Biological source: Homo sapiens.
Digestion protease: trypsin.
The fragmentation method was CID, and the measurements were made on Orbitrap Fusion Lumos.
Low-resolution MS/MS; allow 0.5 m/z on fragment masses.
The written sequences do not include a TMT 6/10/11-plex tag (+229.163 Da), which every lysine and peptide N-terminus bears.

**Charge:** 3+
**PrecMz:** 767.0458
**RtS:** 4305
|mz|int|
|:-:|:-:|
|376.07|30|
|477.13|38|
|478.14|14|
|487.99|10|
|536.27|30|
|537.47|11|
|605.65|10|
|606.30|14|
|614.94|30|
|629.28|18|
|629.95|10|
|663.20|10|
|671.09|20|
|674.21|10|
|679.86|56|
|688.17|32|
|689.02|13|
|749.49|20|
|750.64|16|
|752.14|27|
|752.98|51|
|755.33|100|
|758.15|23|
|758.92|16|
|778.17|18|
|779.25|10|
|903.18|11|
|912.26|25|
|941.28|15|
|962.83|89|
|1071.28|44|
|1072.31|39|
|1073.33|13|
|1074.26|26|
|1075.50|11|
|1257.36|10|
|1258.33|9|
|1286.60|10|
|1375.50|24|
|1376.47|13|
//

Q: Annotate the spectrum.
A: y1 (376.07), y2 (477.13), y2 isotope (478.14), b9(2+) (536.27), y8-H2O(2+) (605.65), y8(2+) (614.94), b10(2+) (629.28), y4 (663.20), b11(2+) (679.86), b12-H2O(2+) (752.14), y5 (778.17), y5 isotope (779.25), b15(2+) (912.26), y6 (941.28), b16(2+) (962.83), b9 (1071.28), b10 (1257.36), b10 isotope (1258.33)

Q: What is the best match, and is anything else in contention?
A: ANDNGVDGVWTYDDATK
ID confidence: confident

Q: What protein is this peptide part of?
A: Immunoglobulin G-binding protein G (spg, P06654, Streptococcus sp.), residues 330 to 346.

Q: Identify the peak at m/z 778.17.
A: That peak, m/z 778.17, is y5: the last 5 residues (DDATK), charge 1+.

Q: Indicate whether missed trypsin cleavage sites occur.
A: None were missed.